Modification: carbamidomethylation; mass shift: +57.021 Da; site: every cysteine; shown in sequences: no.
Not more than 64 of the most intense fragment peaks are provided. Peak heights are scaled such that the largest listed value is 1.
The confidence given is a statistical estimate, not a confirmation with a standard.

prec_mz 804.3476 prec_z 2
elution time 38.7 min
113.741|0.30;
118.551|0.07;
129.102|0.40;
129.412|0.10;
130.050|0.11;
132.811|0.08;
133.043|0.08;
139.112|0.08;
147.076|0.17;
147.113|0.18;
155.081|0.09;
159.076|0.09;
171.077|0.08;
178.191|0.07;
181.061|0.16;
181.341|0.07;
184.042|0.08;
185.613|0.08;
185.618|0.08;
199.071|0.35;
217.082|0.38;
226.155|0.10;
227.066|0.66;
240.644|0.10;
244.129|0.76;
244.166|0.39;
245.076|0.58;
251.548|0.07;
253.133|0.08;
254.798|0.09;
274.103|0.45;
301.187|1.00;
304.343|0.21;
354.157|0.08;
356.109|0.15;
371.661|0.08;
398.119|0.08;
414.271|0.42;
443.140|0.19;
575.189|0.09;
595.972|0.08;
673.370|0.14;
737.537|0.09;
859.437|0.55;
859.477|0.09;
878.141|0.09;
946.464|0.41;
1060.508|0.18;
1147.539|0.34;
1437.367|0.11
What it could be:
#1 EDESSNSGECVLGPK (0.99)
Elemental formula: C63H102N18O29S
Calculated mass: 1606.6781 Da
Precursor mass error: +1.6 ppm
Backbone bonds with an ion: 10 of 14
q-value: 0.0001
Order not shown by the fragments: E1-D2, E3-S4, G8-E9, C10-V11
Ion assignments:
* 129.102 = y1-H2O
* 133.043 = imm. C(cam)
* 147.113 = y1
* 155.081 = int(GP)
* 217.082 = a2
* 226.155 = y2-H2O
* 227.066 = b2-H2O
* 244.166 = y2
* 245.076 = b2
* 274.103 = int(SGE)
* 301.187 = y3
* 356.109 = b3-H2O
* 414.271 = y4
* 443.140 = b4-H2O
* 673.370 = y6
* 859.437 = y8
* 946.464 = y9
* 1060.508 = y10
* 1147.539 = y11

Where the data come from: The digest was prepared with trypsin. Instrument of acquisition: Q Exactive.